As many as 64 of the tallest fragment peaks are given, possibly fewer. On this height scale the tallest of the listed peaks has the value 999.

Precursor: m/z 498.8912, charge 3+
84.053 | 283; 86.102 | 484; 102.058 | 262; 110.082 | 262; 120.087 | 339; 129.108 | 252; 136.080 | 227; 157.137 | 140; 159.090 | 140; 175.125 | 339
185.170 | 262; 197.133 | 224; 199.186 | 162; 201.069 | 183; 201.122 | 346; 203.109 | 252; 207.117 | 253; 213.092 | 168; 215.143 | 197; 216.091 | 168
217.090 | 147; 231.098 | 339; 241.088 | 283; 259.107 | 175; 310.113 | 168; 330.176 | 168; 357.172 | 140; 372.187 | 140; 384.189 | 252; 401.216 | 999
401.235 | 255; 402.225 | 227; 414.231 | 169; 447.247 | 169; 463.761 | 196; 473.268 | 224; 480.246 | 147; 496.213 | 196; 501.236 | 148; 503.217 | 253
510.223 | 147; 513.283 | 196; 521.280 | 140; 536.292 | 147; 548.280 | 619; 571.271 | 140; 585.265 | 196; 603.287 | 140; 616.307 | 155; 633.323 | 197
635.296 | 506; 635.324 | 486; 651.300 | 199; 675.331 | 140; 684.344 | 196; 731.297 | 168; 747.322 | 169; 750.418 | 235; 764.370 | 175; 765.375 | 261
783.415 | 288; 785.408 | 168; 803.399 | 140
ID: TEELEEESFPER (very likely)
Elemental formula: C63H95N15O27
Calculated monoisotopic mass: 1493.6522 Da
Precursor error: -0.3 ppm
Share of listed intensity explained: 23%
Protein's organism: Homo sapiens
Measured neutral mass: 1493.652 Da
Ion assignments: 401.22 (y3), 548.28 (y4), 635.32 (y5), 764.37 (y6), 231.10 (b2), 731.30 (b6), 384.19 (y3-17), 747.32 (y6-17), 503.22 (y8-17^2)

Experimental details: The sample was prepared from Homo sapiens. Deep one-shot shotgun proteome profiling of a human induced pluripotent stem cell line using a two-meter monolithic silica C18 capillary column without prefractionation. Measurements were done in triplicate to build a customized protein database; there are no experimental groups. Recorded for this sample: strain: induced pluripotent stem cell line 606A1, passage 46; material: cell lysate. Enzymatic digestion was performed using trypsin. Instrument | TripleTOF 5600.